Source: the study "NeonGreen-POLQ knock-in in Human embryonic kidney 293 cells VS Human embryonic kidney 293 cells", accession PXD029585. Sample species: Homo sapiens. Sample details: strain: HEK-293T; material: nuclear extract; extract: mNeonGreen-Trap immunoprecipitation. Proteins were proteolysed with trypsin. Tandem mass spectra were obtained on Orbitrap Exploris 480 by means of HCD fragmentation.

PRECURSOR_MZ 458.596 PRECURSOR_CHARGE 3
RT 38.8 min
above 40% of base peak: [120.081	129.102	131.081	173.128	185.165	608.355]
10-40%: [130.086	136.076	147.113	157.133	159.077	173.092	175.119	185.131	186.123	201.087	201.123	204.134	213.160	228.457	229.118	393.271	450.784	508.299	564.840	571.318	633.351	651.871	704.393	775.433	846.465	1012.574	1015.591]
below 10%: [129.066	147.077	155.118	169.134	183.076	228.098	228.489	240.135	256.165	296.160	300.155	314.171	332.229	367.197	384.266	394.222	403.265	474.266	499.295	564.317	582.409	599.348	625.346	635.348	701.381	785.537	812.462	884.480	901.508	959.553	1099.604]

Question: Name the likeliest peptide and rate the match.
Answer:
* ASSLDDLRALKGK (confidence 99%)

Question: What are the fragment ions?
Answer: {"147.11": "y1 +K", "204.13": "y2 +G", "332.23": "y3 +K", "785.54": "y7", "393.27": "y7++", "450.78": "y8++ +D", "1015.59": "y9 +D", "508.30": "y9++", "564.84": "y10++ +L", "608.36": "y11++ +S", "651.87": "y12++ +S", "159.08": "b2 +AS", "129.10": "y1-H2O", "130.09": "y1-NH3", "186.12": "y2-H2O", "499.30": "y9-H2O++", "599.35": "y11-H2O++", "228.10": "b3-H2O", "131.08": "a2"}
Another precursor seems to contribute: LVEALAAATEKQK (3+, m/z 457.93): b2 213.16, y3 403.27, y6 704.39, y7 775.43, y8 846.47, y9 959.55